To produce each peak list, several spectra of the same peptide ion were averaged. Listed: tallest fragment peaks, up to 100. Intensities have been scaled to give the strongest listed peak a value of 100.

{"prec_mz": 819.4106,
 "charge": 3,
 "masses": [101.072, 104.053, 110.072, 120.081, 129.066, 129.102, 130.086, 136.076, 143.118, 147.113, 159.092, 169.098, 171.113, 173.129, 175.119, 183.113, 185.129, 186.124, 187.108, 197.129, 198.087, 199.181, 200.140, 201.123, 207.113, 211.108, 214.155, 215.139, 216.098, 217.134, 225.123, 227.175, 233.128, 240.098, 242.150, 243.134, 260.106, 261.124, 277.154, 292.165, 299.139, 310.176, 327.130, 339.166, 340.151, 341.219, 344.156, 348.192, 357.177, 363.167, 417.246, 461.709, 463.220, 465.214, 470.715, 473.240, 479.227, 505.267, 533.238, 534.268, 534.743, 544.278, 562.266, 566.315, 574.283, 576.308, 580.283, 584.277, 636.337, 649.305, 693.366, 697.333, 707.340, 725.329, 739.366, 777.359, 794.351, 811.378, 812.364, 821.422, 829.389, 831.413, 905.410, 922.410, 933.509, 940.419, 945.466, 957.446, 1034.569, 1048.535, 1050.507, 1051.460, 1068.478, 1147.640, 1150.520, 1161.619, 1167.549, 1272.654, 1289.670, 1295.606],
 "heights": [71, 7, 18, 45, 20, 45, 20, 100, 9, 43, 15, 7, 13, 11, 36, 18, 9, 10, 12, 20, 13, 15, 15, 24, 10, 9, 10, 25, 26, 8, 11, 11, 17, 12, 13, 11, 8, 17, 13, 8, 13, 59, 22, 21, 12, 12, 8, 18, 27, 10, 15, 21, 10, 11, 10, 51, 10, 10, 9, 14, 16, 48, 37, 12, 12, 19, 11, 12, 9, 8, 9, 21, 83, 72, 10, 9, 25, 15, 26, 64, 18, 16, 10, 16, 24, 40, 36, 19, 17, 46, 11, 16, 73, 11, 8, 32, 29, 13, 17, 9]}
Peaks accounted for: imm. Q 101.072, imm. F 120.081, y1-H2O 129.102, y1-NH3 130.086, imm. Y 136.076, y1 147.113, internal SQ-H2O 198.087, internal LI-CO 199.181, internal QL-CO 214.155, internal SQ 216.098, internal LI 227.175, a2 233.128, internal QL 242.150, b2 261.124, internal IY 277.154, y2-H2O 292.165, internal YY-CO 299.139, y2 310.176, internal YY 327.130, internal VQL 341.219, internal SQQ 344.156, internal IYA 348.192, internal QLD 357.177, b4 465.214, y3 473.240, internal DLIY 505.267, a5 534.268, y4 544.278, b5 562.266, y10-H2O^2 636.337, internal PFGPYS 649.305, a6 697.333, y5 707.340, b6 725.329, b7-H2O 794.351, b7 812.364, b8-H2O 922.410, y7 933.509, b8 940.419, y8 1048.535, b9-NH3 1051.460, b9 1068.478, b10-NH3 1150.520, y9 1161.619, b10 1167.549, y10-NH3 1272.654, y10 1289.670, b11 1295.606
Sequences that fit:
1) YPFGPYSQQVQLDLIYAYYK (prob. 65%)
2) PYFGPYSQQVQLDLIYAYYK (prob. 35%)

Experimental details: The sample was taken from Escherichia coli. Fragment ions were generated by HCD.